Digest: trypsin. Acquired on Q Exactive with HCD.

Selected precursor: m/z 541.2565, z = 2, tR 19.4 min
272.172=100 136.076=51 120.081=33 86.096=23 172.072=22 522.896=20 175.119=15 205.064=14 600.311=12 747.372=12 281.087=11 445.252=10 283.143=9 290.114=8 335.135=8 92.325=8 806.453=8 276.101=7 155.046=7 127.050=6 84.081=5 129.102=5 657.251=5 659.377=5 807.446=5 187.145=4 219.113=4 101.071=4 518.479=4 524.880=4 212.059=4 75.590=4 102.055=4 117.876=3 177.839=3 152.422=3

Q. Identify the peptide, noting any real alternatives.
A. GNYFNVDPR - 99%

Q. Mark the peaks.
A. F immonium = 120.081; Y immonium = 136.076; b_2-NH3 = 155.046; b_2 = 172.072; y_1 = 175.119; y_2 = 272.172; b_3 = 335.135; y_5 = 600.311; y_6 = 747.372

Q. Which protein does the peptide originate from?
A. Serine carboxypeptidase-like 11 (SCPL11, Q2V465, Arabidopsis thaliana), residues 245 to 253; it is shared, with other genes numbering 6.

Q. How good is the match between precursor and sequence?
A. Against the calculated m/z of 541.2567, the error is -0.4 ppm.

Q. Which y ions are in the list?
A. y1, y2, y5 and y6.